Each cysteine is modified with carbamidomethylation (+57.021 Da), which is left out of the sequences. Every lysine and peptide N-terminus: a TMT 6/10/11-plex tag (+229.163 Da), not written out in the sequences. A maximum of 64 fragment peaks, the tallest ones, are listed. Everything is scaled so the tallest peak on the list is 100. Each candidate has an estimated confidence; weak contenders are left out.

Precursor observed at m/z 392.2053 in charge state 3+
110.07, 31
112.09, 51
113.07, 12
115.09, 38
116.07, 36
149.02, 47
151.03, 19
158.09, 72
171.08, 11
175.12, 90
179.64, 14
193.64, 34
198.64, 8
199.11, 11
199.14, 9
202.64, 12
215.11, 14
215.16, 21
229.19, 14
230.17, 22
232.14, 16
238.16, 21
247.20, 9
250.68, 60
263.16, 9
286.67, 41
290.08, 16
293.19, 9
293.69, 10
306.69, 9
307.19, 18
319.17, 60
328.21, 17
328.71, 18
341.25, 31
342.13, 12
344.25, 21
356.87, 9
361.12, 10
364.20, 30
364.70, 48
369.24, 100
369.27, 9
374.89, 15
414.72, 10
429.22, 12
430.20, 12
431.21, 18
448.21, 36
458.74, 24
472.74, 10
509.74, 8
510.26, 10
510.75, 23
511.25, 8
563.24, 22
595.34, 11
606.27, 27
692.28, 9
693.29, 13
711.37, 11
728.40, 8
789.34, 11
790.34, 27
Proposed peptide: RPEDESGR (secure, 99%)
PTMs: only the fixed ones
Formula: C44[13C]4H80N15[15N]O18
Calculated mass: 1173.5941 Da
Error: -0.0 ppm
Explained intensity: 35%
Cleavages seen: 7 of 7
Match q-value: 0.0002
Protein: Regulator of nonsense transcripts 3B (UPF3B, Q9BZI7)
Protein positions: 336-343
Measured neutral mass: 1173.594 Da
Residues the ladder does not order: none
Assigned peaks:
ion	m/z
imm(R-NH3)	112.09
y1-NH3+	158.09
y1+	175.12
b1++	193.64
y2-NH3+	215.11
tag ion	230.17
y2+	232.14
b3++	306.69
y3+	319.17
internal PED	342.13
b4++	364.20
y4-H2O+	430.20
y4+	448.21
y5+	563.24
b3-NH3+	595.34
y6+	692.28
y7+	789.34

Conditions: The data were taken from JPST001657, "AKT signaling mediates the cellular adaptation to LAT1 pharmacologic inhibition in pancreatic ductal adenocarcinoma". Sample: Homo sapiens. Conditions of this sample: strain: MIA PaCa-2; material: cells. enzyme=trypsin. For these measurements the instrument was Q Exactive.